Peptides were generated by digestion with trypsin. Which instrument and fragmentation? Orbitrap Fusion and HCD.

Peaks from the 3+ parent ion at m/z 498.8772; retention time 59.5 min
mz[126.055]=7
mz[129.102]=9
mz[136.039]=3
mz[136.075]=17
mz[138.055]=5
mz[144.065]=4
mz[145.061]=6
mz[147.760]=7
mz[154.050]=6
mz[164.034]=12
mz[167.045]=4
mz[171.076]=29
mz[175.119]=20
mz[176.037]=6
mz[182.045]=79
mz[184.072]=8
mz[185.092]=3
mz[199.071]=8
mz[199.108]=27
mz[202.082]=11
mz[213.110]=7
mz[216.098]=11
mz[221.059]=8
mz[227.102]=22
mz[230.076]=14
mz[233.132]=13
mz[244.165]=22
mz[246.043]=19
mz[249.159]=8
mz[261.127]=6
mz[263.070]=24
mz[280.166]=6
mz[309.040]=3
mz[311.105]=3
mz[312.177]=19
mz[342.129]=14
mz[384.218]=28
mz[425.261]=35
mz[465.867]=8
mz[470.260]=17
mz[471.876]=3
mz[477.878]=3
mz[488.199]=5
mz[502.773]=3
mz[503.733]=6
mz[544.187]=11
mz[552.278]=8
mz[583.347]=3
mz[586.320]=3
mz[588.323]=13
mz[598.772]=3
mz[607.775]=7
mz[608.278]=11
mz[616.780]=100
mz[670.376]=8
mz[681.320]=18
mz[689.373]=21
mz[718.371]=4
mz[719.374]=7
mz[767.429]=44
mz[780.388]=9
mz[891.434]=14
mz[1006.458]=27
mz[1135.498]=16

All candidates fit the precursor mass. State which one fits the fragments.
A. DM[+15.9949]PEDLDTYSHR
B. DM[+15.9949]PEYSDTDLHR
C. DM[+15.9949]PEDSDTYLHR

C, that is, DM[+15.9949]PEDSDTYLHR.

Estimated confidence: 99%
Explained peaks: 616.780: y10^2, 425.261: y3, 1006.458: y8, 263.070: b2, 689.373: y5, 175.119: y1, 312.177: y2, 136.075: imm Y, 1135.498: y9, 342.129: internal-PED, 891.434: y7, 588.323: y4, 544.187: internal-PEDSD, 199.071: b2-64, 607.775: y10-18^2, 503.733: y8^2